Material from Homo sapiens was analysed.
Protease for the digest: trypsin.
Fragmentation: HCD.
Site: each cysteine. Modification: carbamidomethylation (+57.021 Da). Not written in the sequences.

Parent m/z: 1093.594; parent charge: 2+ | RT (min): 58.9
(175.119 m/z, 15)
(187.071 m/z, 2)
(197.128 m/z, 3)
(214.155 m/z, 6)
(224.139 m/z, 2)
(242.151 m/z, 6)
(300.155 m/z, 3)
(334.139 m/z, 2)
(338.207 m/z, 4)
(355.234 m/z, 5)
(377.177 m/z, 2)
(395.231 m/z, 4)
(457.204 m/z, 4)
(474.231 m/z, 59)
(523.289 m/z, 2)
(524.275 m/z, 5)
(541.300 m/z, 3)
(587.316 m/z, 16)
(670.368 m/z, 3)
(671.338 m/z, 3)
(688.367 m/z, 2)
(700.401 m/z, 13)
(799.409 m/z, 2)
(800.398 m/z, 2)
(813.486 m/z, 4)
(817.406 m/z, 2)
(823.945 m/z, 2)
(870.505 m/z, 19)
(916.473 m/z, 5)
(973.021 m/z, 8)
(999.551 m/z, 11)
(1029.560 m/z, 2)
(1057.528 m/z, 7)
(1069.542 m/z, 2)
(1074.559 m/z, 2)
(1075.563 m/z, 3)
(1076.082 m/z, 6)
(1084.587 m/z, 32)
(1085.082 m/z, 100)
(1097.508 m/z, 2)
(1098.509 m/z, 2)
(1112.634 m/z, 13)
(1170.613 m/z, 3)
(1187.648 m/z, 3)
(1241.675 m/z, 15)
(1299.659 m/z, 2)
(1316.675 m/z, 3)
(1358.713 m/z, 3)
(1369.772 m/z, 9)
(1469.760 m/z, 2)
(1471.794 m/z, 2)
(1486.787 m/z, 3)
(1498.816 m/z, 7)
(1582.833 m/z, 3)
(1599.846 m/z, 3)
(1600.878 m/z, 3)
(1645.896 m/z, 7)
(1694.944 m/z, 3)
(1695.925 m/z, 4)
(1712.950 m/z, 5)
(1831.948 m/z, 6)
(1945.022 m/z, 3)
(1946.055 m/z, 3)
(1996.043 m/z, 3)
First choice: QLLGEFEKELEGILLPSDR
Confidence: 0.99
Modifications: none
Source protein: Protein OS-9 (OS9, Q13438)
Location: 431-449
Organism: Homo sapiens
Observed mass: 2185.173 Da
Residues whose order the peaks leave open: G4-E5, S17-D18
Explained peaks: 1085.082 (p-NH3²⁺), 474.231 (y_4), 1084.587 (p-H2O²⁺), 870.505 (y_8), 587.316 (y_5), 1241.675 (y_11), 175.119 (y_1), 1112.634 (y_10), 700.401 (y_6), 999.551 (y_9), 1369.772 (y_12), 973.021 (y_17²⁺), 1498.816 (y_13), 1645.896 (y_14), 1057.528 (b_9-NH3), 242.151 (b_2), 214.155 (a_2), 1831.948 (y_16), 1712.950 (b_15), 355.234 (b_3), 524.275 (b_5-NH3), 916.473 (y_16²⁺), 338.207 (b_3-NH3), 1695.925 (b_15-NH3), 457.204 (y_4-NH3), 395.231 (b_4-NH3), 813.486 (y_7), 1582.833 (b_14-NH3), 1316.675 (b_11), 671.338 (b_6-NH3), 1945.022 (y_17), 1486.787 (b_13), 541.300 (b_5), 1170.613 (b_10-NH3), 1694.944 (b_15-H2O), 300.155 (int(LGE)), 187.071 (int(GE)), 1469.760 (b_13-NH3), 817.406 (b_7), 1299.659 (b_11-NH3), 688.367 (b_6), 334.139 (int(GEF)), 1029.560 (y_18²⁺), 523.289 (b_5-H2O), 224.139 (b_2-H2O), 377.177 (y_3)